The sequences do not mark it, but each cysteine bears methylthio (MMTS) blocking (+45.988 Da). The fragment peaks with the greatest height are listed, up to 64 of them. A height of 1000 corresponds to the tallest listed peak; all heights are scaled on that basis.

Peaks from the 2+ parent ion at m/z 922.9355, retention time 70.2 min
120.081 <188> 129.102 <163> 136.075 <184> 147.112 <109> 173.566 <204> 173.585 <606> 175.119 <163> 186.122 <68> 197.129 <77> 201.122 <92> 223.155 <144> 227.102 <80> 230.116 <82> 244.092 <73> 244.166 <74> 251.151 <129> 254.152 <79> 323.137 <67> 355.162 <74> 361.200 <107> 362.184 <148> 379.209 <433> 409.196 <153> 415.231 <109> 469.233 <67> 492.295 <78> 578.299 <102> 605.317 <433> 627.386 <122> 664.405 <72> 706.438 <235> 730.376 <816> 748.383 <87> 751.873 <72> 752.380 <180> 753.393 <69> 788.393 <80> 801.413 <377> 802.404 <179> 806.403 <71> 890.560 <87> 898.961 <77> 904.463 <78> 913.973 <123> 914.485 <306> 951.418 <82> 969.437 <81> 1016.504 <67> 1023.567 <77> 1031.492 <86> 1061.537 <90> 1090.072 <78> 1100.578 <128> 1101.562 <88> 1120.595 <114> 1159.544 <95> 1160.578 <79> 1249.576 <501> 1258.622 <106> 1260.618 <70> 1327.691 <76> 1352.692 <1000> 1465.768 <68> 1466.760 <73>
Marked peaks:
mz,ion
147.112,y1+
730.376,y7+
801.413,y8+
1100.578,y10+
1249.576,y11+
186.122,y2-H2O+
578.299,b7-H2O+
129.102,a2+
230.116,internal TAG
244.092,internal GEG
254.152,internal PGV
355.162,internal PEQ
Interpretation: VGEGPGVCWLAPEQTAGK (0.90)
Modified residues: only the fixed ones; Cleavages seen: 5 of 17; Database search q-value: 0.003; Protein: Aminopeptidase B (Rnpep, Q8VCT3); Species: Mus musculus; Neutral mass: 1843.856 Da; Stretches of unproven order: V1-V7, W9-L10, P12-G17

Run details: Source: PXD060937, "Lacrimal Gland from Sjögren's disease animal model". Organism(s): Mus musculus. Sample details: material: lacrimal gland; strain: BALB/c; health: healthy control; time: 38 weeks of age; extract: urea lysate, S-Trap tryptic digest. The protein sample was treated with trypsin for digestion. Fragmentation: HCD; instrument: Orbitrap Fusion ETD.